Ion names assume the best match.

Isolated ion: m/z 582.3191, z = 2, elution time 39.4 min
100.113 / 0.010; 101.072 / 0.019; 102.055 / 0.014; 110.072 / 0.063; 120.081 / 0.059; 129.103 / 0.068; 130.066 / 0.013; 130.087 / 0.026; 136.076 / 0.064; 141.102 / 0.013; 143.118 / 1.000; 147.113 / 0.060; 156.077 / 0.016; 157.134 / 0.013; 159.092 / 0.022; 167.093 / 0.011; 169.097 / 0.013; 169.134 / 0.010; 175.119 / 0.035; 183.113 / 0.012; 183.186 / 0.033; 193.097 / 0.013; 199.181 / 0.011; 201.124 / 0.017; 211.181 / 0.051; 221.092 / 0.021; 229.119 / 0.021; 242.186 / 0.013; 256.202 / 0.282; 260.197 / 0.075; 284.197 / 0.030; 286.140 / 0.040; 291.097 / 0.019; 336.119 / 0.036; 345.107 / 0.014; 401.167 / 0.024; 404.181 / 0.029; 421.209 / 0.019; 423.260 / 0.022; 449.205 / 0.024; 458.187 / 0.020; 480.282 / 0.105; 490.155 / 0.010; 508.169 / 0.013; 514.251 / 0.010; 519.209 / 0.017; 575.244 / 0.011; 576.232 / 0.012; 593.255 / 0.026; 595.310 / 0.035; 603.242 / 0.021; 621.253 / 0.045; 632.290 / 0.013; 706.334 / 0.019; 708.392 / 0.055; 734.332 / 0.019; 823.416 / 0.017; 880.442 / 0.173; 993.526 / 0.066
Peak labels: 147.113 = y1 +K, 260.197 = y2 +L, 423.260 = y3 +Y, 480.282 = y4 +G, 595.310 = y5 +D, 708.392 = y6 +L, 823.416 = y7 +D, 880.442 = y8 +G, 993.526 = y9 +L, 284.197 = b2 +[+57.0215]-IL, 129.103 = y1-H2O, 130.087 = y1-NH3, 242.186 = y2-H2O, 143.118 = a1, 256.202 = a2, 193.097 = int GY-CO, 201.124 = int DL-CO, 221.092 = int GY, 229.119 = int DL, 286.140 = int LGD, 336.119 = int DGY, 401.167 = int GDLD, 449.205 = int LDGY, 136.076 = immonium Y
Likeliest peptide: [+57.0215]-ILGDLDGYLK [strong]
PTMs: carbamidomethylation on the N-terminus; Formula: C53H86N12O17; Precursor error: +0.2 ppm; Intensity explained: 76%; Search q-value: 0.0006; Source protein: Polyphosphate kinase (ppk, A0AA91I696); Position in protein: 643-652; Residues whose order the peaks leave open: none

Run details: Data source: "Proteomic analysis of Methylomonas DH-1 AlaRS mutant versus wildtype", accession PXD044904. The sample analysed here came from Methylomonas sp. Cell lysate proteins (100 µg) in TEAB reduced with DTT, alkylated with IAA, trypsin-digested, desalted on Oasis HLB; nanoLC on PepMap C18 50 cm, 130 min gradient; Q Exactive Plus positive mode, data-dependent top 12. Conditions of this sample: strain: DH-1; material: cells; medium: nitrate mineral salts medium with 20% methane. Protease for the digest: trypsin. Instrument: Q Exactive Plus, HCD.